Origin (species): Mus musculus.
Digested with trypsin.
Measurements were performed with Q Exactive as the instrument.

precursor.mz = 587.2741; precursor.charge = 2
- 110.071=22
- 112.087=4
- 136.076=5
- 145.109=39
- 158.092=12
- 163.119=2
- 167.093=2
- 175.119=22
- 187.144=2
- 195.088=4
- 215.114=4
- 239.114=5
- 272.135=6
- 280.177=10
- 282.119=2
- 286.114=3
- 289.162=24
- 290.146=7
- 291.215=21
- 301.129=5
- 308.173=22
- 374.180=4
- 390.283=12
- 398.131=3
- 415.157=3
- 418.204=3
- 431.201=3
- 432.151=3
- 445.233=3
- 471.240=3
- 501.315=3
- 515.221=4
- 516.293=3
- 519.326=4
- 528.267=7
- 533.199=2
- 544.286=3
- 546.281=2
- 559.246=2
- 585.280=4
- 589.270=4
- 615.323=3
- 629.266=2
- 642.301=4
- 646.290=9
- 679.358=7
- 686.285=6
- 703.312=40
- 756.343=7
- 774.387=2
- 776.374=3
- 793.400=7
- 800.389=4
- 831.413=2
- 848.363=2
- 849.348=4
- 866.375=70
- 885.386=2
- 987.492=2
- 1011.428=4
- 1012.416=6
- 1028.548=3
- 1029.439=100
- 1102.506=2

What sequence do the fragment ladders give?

Given a precursor m/z of 587.2741 and a charge of 2+, the neutral mass equals 1172.534 Da.

y ladder from the C-terminus, baseline water + proton = 19.018:
y1 175.119: +156.101 = R
y? 289.162: +114.043 = a mass that would fit N, or G + G
y? 418.204: +129.042 = E
y? 589.270: +171.066 = possibly G + N
y? 646.290: +57.020 = G
y? 703.312: +57.022 = G
y? 866.375: +163.063 = Y
Gap between the last y ion and the whole peptide (MH+): 307.17 = Y with the terminal +144.10

Series: b; read from: N-terminus; start: a proton (1.007):
b1 308.173: +307.166 = Y with the terminal +144.10
b2 471.240: +163.067 = Y
b? 585.280: +114.040 = a mass that would fit N, or G + G
b? 642.301: +57.021 = G
b? 756.343: +114.042 = N
b? 885.386: +129.043 = E
Delta mass, final b ion to full peptide (MH+ minus water): 270.14 = possibly N + R

The steps fix [iTRAQ4plex]-YYGGGNE<114.043>R, where a mass stands for residues that they leave open.

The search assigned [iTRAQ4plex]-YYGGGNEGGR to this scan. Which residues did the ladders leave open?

114.043: GG, 114.043 by calculation
Calculated mass 1172.533 Da; observed 1172.534 Da.

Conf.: 0.99
Peak assignments: y1 at 175.119, y3 at 289.162, y4 at 418.204, y6 at 589.270, y7 at 646.290, y8 at 703.312, y9 at 866.375, b1 at 308.173, b2 at 471.240, b4 at 585.280, b5 at 642.301, b6 at 756.343, b7 at 885.386, y1-NH3 at 158.092, y2-NH3 at 215.114, y3-NH3 at 272.135, y5-NH3 at 515.221, y7-NH3 at 629.266, y8-NH3 at 686.285, y9-H2O at 848.363, y9-NH3 at 849.348, a1 at 280.177, GGGN internal at 286.114, imm(R-NH3) at 112.087, imm(Y) at 136.076, tag ion at 145.109